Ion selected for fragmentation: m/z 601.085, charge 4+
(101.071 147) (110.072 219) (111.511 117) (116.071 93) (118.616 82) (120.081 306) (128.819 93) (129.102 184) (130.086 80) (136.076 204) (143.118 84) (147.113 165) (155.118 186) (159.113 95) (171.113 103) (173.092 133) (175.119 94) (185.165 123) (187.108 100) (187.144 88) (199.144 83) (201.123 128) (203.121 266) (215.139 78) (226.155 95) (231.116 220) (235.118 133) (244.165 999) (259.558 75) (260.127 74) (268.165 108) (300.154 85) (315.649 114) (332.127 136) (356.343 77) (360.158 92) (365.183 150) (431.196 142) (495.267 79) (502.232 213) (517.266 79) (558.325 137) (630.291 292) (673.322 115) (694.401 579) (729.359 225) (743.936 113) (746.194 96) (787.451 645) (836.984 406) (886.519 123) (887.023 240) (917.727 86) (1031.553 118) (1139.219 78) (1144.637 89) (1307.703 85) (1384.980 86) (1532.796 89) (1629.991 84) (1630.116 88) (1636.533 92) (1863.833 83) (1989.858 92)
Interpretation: VMEAAQVVSVPHEQLIVDVIPK (99%)
Mods: none | Share of listed intensity explained: 60% | Backbone bonds with an ion: 11 of 21 | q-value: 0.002 | Residues the ladder does not order: V1-M2, P11-I20
Ion assignments: 101.071 (immonium Q), 110.072 (immonium H), 129.102 (y1-H2O), 130.086 (y1-NH3), 147.113 (y1), 159.113 (internal-VS-CO), 187.108 (internal-VS), 199.144 (internal-VV), 203.121 (a2), 226.155 (y2-H2O), 231.116 (b2), 235.118 (internal-PH), 244.165 (y2), 332.127 (internal-MEA), 360.158 (b3), 431.196 (b4), 502.232 (b5), 558.325 (y15(3+)), 630.291 (b6), 694.401 (y12(2+)), 729.359 (b7), 743.936 (y13(2+)), 787.451 (y14(2+)), 836.984 (y15(2+)), 886.519 (y16(2+)), 887.023 (y16(2+)+i)

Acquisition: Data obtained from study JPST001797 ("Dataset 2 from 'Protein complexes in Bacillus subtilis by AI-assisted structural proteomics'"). Organism: Bacillus subtilis subsp. subtilis str. 168. In-cell DSSO crosslinking, lysis, insoluble debris fraction, tryptic digestion, SCX enrichment/fractionation then peptide SEC; LC-MS/MS on Q Exactive HF with Ultimate 3000 UHPLC. Sample details: strain: 168; material: cell debris (insoluble fraction); treatment: in-cell crosslinking with DSSO; fraction: SCX 2, SEC 6. The enzyme used for digestion was trypsin. MS used: Q Exactive HF.